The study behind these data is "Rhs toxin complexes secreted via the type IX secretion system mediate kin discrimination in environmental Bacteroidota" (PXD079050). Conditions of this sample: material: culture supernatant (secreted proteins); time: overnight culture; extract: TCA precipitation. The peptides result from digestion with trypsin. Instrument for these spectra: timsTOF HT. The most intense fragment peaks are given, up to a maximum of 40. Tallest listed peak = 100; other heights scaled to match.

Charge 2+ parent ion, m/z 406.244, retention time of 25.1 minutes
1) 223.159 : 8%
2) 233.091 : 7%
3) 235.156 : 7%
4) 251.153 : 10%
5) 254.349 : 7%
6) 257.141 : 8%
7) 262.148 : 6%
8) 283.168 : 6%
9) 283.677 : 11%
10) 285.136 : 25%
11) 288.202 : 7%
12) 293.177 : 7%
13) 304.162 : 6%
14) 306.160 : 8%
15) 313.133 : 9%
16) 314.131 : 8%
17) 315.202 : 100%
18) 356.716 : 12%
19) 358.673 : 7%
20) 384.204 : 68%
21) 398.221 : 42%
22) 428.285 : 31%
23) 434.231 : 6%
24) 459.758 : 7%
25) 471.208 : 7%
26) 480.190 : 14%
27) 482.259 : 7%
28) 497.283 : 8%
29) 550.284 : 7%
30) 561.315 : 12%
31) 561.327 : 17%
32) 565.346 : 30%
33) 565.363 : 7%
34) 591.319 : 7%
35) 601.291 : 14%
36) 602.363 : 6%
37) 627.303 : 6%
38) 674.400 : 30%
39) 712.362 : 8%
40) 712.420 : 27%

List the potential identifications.
VFHIPAK
ID confidence: very high

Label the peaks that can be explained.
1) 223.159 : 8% ?
2) 233.091 : 7% ?
3) 235.156 : 7% ?
4) 251.153 : 10% ?
5) 254.349 : 7% ?
6) 257.141 : 8% int. FH-CO
7) 262.148 : 6% ?
8) 283.168 : 6% ?
9) 283.677 : 11% ?
10) 285.136 : 25% int. FH
11) 288.202 : 7% ?
12) 293.177 : 7% ?
13) 304.162 : 6% ?
14) 306.160 : 8% ?
15) 313.133 : 9% ?
16) 314.131 : 8% ?
17) 315.202 : 100% y3
18) 356.716 : 12% y6++
19) 358.673 : 7% ?
20) 384.204 : 68% b3
21) 398.221 : 42% int. FHI
22) 428.285 : 31% y4
23) 434.231 : 6% ?
24) 459.758 : 7% ?
25) 471.208 : 7% ?
26) 480.190 : 14% ?
27) 482.259 : 7% ?
28) 497.283 : 8% b4
29) 550.284 : 7% ?
30) 561.315 : 12% ?
31) 561.327 : 17% ?
32) 565.346 : 30% y5
33) 565.363 : 7% ?
34) 591.319 : 7% ?
35) 601.291 : 14% ?
36) 602.363 : 6% ?
37) 627.303 : 6% ?
38) 674.400 : 30% ?
39) 712.362 : 8% ?
40) 712.420 : 27% y6